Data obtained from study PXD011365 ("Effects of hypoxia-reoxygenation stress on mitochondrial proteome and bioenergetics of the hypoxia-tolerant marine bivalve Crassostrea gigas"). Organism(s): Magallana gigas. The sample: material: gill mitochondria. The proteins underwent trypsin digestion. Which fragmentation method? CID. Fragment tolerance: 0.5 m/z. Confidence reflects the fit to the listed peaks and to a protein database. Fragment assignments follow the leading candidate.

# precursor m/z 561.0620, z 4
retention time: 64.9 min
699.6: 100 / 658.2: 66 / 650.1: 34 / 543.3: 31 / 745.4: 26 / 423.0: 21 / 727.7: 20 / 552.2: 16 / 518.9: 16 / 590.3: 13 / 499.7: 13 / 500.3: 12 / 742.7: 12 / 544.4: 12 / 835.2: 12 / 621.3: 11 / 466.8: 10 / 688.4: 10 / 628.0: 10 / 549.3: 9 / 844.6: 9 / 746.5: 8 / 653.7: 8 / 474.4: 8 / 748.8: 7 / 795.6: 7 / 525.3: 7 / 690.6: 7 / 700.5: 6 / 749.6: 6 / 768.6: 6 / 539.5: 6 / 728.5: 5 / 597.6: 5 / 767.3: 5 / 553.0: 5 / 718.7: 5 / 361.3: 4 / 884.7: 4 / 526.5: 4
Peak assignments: 361.3 = y3+, 474.4 = y4+, 688.4 = y6+, 745.4 = y7+, 844.6 = y8+, 423.0 = y8++, 658.2 = y12++, 543.3 = y15+++, 650.1 = b12++, 699.6 = b13++, 466.8 = b13+++, 518.9 = b15+++, 835.2 = b16++, 884.7 = b17++, 590.3 = b17+++, 628.0 = b18+++, 746.5 = y7+ isotope
Plausible peptides:
  N[Deamidated]GKISNIKAEELVVGDVIDVK (prob. 0.60)
  NGKISN[Deamidated]IKAEELVVGDVIDVK (prob. 0.30)
The peaks do not settle the modification site.
Precursor neutral mass: 2240.219 Da